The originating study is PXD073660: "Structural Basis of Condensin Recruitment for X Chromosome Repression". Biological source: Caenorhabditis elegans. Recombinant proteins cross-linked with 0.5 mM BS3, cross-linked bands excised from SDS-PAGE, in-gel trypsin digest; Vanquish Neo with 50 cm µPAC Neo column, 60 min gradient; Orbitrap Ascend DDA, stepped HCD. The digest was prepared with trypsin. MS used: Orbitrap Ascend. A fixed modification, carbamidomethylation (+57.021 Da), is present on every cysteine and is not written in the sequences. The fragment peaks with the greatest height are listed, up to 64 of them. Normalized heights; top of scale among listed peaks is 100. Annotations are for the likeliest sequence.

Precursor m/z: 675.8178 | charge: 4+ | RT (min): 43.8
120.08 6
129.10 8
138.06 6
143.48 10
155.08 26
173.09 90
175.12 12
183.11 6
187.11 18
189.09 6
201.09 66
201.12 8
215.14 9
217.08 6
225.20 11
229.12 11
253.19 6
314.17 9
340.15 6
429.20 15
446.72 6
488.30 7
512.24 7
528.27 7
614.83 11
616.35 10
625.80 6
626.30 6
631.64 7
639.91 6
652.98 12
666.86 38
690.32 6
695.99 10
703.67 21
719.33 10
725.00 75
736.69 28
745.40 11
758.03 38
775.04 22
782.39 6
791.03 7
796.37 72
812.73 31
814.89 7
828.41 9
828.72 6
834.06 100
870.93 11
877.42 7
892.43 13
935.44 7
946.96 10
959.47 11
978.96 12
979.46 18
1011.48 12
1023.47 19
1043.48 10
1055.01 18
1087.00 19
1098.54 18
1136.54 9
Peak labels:
  834.06 y21(3+)
  173.09 a2
  725.00 y18(3+)
  796.37 y20(3+)
  201.09 b2
  758.03 y19(3+)
  1087.00 y18(2+)
  1023.47 y8
  187.11 VS internal
  979.46 y16(2+) 13C
  1055.01 y18-CH4SO(2+)
  429.20 b4
  892.43 y7
  652.98 y16(3+)
  175.12 y1
  1011.48 y17-CH4SO(2+)
  978.96 y16(2+)
  959.47 y8-CH4SO
  745.40 y6
  229.12 LD internal
  870.93 y14(2+)
  946.96 y16-CH4SO(2+)
  695.99 y17(3+)
  616.35 y5
  1043.48 y17(2+)
  215.14 TI internal
  314.17 b3
  201.12 LD-CO internal
  512.24 y8(2+)
  528.27 b5
  935.44 y15(2+)
  488.30 y4
  217.08 SE internal
  189.09 SE-CO internal
  446.72 y7(2+)
Plausible peptides: {"AELDVSESELKDM(+15.99)TIMM(+15.99)EQGQKR": "99%"}
Elemental formula: C109H186N30O43S3 | Calculated mass: 2699.2452 Da | Mass error: -1.2 ppm | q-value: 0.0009 | Order taken from the database: A1-E2, L10-I15, G20-K22